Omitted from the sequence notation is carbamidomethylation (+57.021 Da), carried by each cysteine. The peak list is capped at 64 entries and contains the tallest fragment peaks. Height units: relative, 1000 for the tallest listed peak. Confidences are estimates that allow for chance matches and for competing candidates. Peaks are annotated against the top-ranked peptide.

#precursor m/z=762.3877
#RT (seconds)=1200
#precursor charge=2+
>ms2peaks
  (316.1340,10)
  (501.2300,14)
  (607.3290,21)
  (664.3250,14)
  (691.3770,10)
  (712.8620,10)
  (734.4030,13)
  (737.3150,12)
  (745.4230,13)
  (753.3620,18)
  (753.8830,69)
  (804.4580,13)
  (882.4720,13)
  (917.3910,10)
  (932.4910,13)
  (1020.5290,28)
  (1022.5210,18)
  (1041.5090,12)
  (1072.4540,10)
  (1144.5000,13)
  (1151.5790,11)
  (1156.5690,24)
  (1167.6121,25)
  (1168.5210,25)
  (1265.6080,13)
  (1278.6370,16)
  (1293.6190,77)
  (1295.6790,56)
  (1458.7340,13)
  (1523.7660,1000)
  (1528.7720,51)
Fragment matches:
691.3770 y6+
804.4580 y7+
1020.5290 y9+
1167.6121 y10+
1295.6790 y11+
1278.6370 y11-NH3+
753.8830 prec-NH3++
Suggested sequence: DLQFSEIRETSAK (confidence 90%)
PTMs: none
Precursor mass error: -1.2 ppm
Share of listed intensity explained: 13%
Backbone bonds with an ion: 5 of 12
Order taken from the database: D1-L2, S5-E6, R8-K13

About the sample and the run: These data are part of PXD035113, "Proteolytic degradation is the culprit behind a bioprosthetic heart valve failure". Derived from Homo sapiens. enzyme=trypsin. Mass spectrometer: maXis.